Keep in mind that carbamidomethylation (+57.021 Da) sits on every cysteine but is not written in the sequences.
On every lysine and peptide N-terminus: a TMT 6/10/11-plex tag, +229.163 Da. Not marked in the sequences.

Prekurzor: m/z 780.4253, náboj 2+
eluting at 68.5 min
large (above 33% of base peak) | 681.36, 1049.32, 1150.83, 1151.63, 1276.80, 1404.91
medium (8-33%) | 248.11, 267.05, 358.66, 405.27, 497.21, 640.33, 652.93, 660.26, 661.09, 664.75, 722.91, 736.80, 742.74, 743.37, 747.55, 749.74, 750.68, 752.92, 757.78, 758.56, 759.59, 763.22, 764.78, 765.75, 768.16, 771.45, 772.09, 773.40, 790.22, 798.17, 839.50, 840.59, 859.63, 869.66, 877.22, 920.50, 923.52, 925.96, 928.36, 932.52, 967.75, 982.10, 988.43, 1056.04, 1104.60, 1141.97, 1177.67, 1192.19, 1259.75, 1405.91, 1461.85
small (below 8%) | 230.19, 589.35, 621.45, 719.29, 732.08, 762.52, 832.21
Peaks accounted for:
- y5, 640.33
- b3 +APV, 497.21
- b4 +Y, 660.26
- b5 +L, 773.40
- b6 +F, 920.50
- b7 +E, 1049.32
- b8 +Q, 1177.67
- b9 +V, 1276.80
- b10 +Q, 1404.91
- y2-NH3, 267.05
- y10-H2O++, 621.45
- y10 or b9-NH3, 1259.75
- p-H2O++, 771.45
- b4 M+1, 661.09
- b10 M+1, 1405.91
Sequence: APVYLFEQVQH, 99%
Molecular formula: C71[13C]4H111N16[15N]O19; Theoretical neutral mass: 1558.8347 Da; Matched intensity: 33%; Backbone bonds with an ion: 8 of 10; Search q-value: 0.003; Precursor neutral mass: 1558.836 Da; Residues the ladder does not order: A1-V3

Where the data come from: Organisms in this study: Homo sapiens and Mus musculus. Conditions of this sample: material: sorted blood reticulocytes; method: TMT multiplexed, SPS-MS3 with FAIMS; fraction: BPRP fraction 10. The protease used was trypsin. The peptide ions were fragmented by CID. Low-resolution MS/MS; allow 0.5 m/z on fragment masses.